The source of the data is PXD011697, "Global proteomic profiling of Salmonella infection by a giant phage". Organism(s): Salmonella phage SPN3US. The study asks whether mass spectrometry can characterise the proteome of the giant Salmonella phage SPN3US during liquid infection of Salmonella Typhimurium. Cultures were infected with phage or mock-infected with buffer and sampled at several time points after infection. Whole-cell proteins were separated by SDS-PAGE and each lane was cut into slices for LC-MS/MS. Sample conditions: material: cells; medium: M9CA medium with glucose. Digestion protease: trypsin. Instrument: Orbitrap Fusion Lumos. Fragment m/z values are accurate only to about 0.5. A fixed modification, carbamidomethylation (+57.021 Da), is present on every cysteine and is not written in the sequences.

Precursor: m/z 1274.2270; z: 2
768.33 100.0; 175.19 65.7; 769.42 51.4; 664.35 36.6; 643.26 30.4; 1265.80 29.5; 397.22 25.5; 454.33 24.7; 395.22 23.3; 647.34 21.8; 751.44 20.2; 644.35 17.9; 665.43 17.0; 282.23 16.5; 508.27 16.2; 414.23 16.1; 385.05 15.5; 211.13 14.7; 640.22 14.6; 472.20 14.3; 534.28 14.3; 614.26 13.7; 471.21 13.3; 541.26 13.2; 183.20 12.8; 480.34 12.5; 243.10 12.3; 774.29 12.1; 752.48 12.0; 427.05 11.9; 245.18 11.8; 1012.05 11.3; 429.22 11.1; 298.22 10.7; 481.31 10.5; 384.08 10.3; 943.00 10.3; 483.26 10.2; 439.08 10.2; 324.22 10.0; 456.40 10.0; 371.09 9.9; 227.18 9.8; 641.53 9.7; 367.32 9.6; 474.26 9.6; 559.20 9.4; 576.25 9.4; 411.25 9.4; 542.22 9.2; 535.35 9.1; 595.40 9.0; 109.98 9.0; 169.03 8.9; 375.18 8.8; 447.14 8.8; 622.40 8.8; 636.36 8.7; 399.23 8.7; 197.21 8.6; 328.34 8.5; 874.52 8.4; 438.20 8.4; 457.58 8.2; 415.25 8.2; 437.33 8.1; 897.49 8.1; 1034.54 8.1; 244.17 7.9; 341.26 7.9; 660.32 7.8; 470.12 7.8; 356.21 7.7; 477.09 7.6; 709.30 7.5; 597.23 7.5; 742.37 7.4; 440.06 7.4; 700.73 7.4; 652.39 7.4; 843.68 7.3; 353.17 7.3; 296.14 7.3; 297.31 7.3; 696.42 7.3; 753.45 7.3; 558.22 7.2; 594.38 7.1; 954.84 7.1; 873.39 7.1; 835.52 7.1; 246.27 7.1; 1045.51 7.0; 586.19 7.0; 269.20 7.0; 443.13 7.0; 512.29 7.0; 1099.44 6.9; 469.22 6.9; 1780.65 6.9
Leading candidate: LPLALRPGMLIGALSFEPLSGPAAR [almost certain, 99%]
Monoisotopic mass: 2546.4407 Da | Precursor mass error: -0.5 ppm | Matched intensity: 45% | Bonds covered: 12 of 24
Peak labels: {"y1": 175.19, "a2": 183.20, "b2": 211.13, "a3": 296.14, "b3": 324.22, "a4": 367.32, "b4": 395.22, "y4-NH3": 397.22, "y4": 414.23, "y5": 471.21, "a5": 480.34, "b5": 508.27, "y6-NH3": 541.26, "y6": 558.22, "a6": 636.36, "b13-H2O^2": 643.26, "b6-NH3": 647.34, "b13^2": 652.39, "b6": 664.35, "b6 M+1": 665.43, "y8-NH3": 751.44, "y8-NH3 M+1": 752.48, "y8": 768.33, "y8 M+1": 769.42, "y9": 897.49, "a10": 1034.54, "b10-NH3": 1045.51}